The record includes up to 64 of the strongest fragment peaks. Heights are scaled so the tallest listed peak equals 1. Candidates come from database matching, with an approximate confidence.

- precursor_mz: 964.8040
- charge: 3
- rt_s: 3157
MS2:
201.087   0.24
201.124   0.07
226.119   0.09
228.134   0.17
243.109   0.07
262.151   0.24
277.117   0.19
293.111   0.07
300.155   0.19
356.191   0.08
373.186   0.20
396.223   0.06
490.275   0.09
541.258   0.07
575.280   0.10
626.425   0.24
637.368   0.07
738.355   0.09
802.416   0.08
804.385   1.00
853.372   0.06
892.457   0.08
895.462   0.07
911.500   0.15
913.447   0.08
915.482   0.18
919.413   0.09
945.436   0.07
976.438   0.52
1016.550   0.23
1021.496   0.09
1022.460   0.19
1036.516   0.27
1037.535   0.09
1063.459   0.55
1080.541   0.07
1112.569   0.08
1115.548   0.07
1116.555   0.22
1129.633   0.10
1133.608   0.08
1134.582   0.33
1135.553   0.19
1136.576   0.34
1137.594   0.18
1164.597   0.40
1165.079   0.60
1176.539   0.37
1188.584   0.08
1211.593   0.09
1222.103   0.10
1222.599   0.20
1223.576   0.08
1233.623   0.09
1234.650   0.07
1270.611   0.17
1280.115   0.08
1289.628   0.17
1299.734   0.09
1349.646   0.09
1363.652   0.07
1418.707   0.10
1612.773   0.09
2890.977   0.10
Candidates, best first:
1. FEINAYDPAIVQ(deam)QLILSGDPSSGVDSR 0.50
2. FEINAYDPAIVQQ(deam)LILSGDPSSGVDSR 0.30
3. FEINAYDPAIVQQLILSGDPSSGVDSR picked at isotope +1 0.10
Protein: Dual E2 ubiquitin-conjugating enzyme/E3 ubiquitin-protein ligase BIRC6 (BIRC6, Q9NR09) | Protein positions: 424-450 | Precursor neutral mass: 2891.390 Da
Matched peaks for the first candidate: 262.15 y2, 804.39 y8, 919.41 y9, 976.44 y10, 1063.46 y11, 1176.54 y12, 1289.63 y13, 277.12 b2, 575.28 b5, 738.36 b6, 853.37 b7, 1233.62 b11, 1116.56 b10-H2O
Likely interfering peptide: WDSLEGLLTC(cam)EPGLLVK [z=2] - 626.43 y6, 1016.55 y9, 1129.63 y10, 1299.73 y12

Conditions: The sample under study is from Homo sapiens. Recorded for this sample: run type: fraction series; strain: Hep3B; material: cells; health: hepatocellular carcinoma; method: Q Exactive, data-dependent LC-MS/MS; fraction: fraction 13. The method of fragmentation was HCD.